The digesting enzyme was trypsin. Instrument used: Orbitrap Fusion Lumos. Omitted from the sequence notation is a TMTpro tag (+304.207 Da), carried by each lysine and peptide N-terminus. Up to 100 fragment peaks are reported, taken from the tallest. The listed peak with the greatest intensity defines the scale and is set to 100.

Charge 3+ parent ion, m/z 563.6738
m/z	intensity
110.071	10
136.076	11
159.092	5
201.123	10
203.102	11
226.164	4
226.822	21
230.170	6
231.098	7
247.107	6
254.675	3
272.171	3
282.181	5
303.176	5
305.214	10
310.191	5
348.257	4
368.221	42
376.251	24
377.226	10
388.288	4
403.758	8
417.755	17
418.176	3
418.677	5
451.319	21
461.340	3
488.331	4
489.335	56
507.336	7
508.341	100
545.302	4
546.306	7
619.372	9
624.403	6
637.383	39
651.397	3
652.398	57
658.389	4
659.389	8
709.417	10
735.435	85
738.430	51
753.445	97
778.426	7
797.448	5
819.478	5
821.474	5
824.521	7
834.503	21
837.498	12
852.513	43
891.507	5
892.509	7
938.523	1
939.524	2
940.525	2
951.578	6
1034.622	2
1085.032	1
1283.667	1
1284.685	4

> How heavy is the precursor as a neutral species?
Result 1688.000 Da; calc: (m/z − 1.00728) × 3.

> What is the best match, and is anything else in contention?
ALYTVVTEGK
Est. probability: 99%

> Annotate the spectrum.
{"imm Y": 136.076, "int. TV": 201.123, "int. TE-CO": 203.102, "y1 2+": 226.164, "int. TE": 231.098, "y2 2+": 254.675, "whole tag": 305.214, "y3-H2O 2+": 310.191, "a1": 348.257, "b1": 376.251, "y1": 451.319, "a2": 461.340, "b2": 489.335, "y2": 508.341, "y3-H2O": 619.372, "a3": 624.403, "y3": 637.383, "b3": 652.398, "b4-H2O": 735.435, "y4": 738.430, "b4": 753.445, "a5": 824.521, "b5-H2O": 834.503, "y5": 837.498, "b5": 852.513, "b6": 951.578, "b7-H2O": 1034.622}

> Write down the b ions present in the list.
b1, b2, b3, b4, b5 and b6.

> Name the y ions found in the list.
y1, y2, y3, y4 and y5.

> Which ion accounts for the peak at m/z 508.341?
The ion observed at m/z 508.341 is y2. It represents the last 2 residues (GK), charge 1+.

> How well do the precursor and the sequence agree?
That is an error of -0.6 ppm, since the calculated m/z is 563.6741.